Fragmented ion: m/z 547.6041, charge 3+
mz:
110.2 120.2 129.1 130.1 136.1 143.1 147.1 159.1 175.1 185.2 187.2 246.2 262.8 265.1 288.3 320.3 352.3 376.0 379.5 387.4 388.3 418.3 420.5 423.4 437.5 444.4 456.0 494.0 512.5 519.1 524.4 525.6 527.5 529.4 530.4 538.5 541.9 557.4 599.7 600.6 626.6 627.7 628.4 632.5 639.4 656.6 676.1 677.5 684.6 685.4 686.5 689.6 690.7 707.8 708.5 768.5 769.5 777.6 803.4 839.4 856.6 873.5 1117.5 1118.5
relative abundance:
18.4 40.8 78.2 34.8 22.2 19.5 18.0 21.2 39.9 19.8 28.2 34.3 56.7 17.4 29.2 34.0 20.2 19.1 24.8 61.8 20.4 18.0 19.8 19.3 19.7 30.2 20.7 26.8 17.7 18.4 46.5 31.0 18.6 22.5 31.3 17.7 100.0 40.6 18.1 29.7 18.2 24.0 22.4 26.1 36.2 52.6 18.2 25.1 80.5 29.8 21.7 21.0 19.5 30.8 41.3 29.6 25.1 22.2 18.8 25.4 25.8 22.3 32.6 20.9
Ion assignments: y1+ +R = 175.1; y2+ +L = 288.3; y3+ +V = 387.4; y4+ +H = 524.4; y4++ = 262.8; y5+ +D = 639.4; y5++ = 320.3; y7+ +AE = 839.4; y7++ = 420.5; y8++ +A = 456.0; y11++ +DRW = 684.6; y12++ +W = 777.6; b7+ = 873.5; b7++ = 437.5; b9+ +ED = 1117.5; b11++ +HV = 677.5; a2+ = 246.2; y6+ or y12-H2O++ = 768.5; precursor-H2O+++ = 541.9; Imm-H = 110.2; Imm-W = 159.1; y3+ isotope = 388.3; b9+ isotope = 1118.5
Candidate: SWDRWAAEDHVLR (almost certain, 99%)
Modified residues: none
Monoisotopic mass: 1639.7855 Da
Precursor error: +3.0 ppm
Intensity explained: 43%
Cleavages seen: 10 of 12
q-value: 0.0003
Protein: MSL complex subunit 3 (MSL3, Q8N5Y2)
Protein positions: 62-74
Protein's organism: Homo sapiens
Precursor neutral mass: 1639.790 Da
Residues the ladder does not order: D3-W5

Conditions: This one is from Homo sapiens. Recorded for this sample: extract: on-bead tryptic digest of immunoprecipitate; method: Orbitrap Fusion. The peptides come from proteins digested with trypsin. Fragmentation was carried out by HCD. Low-resolution MS/MS; allow 0.5 m/z on fragment masses.